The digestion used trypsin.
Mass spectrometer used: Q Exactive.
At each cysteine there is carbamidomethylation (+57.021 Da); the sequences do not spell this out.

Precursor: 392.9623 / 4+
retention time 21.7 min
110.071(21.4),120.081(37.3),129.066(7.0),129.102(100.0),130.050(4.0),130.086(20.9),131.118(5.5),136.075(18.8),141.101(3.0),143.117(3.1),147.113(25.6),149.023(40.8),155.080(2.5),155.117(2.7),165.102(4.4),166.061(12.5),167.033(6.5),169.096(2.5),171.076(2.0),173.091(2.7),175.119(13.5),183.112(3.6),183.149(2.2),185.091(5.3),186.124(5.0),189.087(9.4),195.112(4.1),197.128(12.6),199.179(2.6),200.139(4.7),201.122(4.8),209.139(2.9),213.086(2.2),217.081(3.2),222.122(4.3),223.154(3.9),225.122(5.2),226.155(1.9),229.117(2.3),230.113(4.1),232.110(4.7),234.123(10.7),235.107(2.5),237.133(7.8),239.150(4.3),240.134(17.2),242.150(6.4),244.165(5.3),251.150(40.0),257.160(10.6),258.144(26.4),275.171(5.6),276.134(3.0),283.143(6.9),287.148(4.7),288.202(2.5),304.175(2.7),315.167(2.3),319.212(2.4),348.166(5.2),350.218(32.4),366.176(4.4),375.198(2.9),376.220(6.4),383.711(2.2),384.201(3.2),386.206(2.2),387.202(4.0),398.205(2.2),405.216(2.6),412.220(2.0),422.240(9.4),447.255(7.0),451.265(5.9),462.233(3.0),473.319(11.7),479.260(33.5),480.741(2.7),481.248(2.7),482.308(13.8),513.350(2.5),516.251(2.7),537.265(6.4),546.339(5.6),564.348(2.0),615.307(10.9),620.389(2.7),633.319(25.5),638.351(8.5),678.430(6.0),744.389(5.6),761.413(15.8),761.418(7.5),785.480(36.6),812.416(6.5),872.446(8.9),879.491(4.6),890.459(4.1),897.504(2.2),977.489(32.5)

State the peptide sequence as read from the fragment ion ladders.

Precursor m/z 392.9623 at 4+ works out to 1567.820 Da neutral mass.

y series, C-terminal end first, starting from the mass of water plus a proton (19.018):
y1 147.113: +128.095 = K
y2 275.171: +128.058 = Q
y3 376.220: +101.049 = T
y4 447.255: +71.035 = A
y? 633.319: +186.064 = maybe W, or A + D, or E + G; order not shown
y? 761.413: +128.094 = K
y? 890.459: +129.046 = E
y? 977.489: +87.030 = S
Spacing between the final y ion and MH+: 591.34 = residues not identified by this step

b series, N-terminal end first, starting from the mass of a proton (1.007):
b2 251.150: +250.143 = maybe H + L/I; order not shown
b3 350.218: +99.068 = V
b4 479.260: +129.042 = E

Joining the ladders at b 479.260 and y 977.489: 113.09 = L/I

The steps fix <250.143>VELSEK<186.064>ATQK, where a mass stands for residues that they leave open. L stands for leucine or isoleucine, which have the same mass.

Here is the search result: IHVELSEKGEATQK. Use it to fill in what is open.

IH weighs 250.143, for the gap of 250.143.
GE weighs 186.064, for the gap of 186.064.
Peptide mass: 1567.821 Da (calculated).

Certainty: 0.99
Fragment assignments: y1 at 147.11, y2 at 275.17, y3 at 376.22, y4 at 447.26, y6 at 633.32, y7 at 761.41, y8 at 890.46, y9 at 977.49, b2 at 251.15, b3 at 350.22, b4 at 479.26, b4++ at 240.13, y1-H2O at 129.10, y1-NH3 at 130.09, y2-H2O at 257.16, y2-NH3 at 258.14, y6-H2O at 615.31, y7-NH3 at 744.39, y8-H2O at 872.45, a2 at 223.15, a4 at 451.27, EKG internal at 315.17, HVE-H2O internal at 348.17, HVE internal at 366.18, KGEA internal at 386.21, Imm-H at 110.07